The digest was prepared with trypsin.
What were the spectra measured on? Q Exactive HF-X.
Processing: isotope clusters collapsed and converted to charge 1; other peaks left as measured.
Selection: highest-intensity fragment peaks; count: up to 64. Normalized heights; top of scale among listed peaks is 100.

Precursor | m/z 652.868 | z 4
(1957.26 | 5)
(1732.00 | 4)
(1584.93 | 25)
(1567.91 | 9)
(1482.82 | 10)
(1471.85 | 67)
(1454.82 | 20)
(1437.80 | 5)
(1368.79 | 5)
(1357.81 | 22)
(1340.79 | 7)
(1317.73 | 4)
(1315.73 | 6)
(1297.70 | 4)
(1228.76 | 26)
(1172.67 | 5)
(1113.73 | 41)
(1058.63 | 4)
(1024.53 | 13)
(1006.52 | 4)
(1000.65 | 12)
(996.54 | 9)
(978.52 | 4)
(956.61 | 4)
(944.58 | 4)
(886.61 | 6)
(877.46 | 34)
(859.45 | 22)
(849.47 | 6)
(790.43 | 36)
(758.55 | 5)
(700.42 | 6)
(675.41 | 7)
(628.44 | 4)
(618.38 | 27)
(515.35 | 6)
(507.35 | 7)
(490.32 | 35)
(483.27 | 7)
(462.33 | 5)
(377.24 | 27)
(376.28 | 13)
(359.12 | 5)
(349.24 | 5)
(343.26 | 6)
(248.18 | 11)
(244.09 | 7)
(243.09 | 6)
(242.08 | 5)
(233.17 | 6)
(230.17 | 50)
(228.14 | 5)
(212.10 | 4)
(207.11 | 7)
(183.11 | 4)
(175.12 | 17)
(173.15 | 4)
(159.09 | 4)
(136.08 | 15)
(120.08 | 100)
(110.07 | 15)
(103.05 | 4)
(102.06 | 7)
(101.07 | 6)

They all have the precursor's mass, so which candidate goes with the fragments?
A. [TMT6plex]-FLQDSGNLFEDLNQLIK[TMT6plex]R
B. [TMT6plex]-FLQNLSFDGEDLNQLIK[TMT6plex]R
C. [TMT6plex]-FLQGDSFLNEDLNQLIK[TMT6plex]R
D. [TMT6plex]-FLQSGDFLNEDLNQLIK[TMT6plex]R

C, [TMT6plex]-FLQGDSFLNEDLNQLIK[TMT6plex]R. Totals of matched b and y ions: 12 for A, 10 for B, 17 for C and 15 for D.

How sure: very high
Fragment annotation: {"120.08": "imm(F)", "1471.85": "y10+", "230.17": "tag ion", "1113.73": "y7+", "790.43": "b5+", "490.32": "b2+", "877.46": "b6+", "618.38": "b3+", "377.24": "b1+", "1228.76": "y8+", "1584.93": "y11+", "859.45": "b6-H2O+", "1357.81": "y9+", "1454.82": "y10-NH3+", "175.12": "y1+", "1024.53": "b7+", "1000.65": "y6+", "996.54": "a7+", "1567.91": "y11-NH3+", "102.06": "imm(E)", "244.09": "internal NE", "675.41": "b4+", "101.07": "imm(Q)", "849.47": "a6+", "515.35": "y2-NH3+", "886.61": "y5+", "349.24": "a1+", "758.55": "y4+", "359.12": "internal NED", "228.14": "internal LN", "462.33": "a2+", "628.44": "y3-NH3+", "1006.52": "b7-H2O+", "1732.00": "y12+"}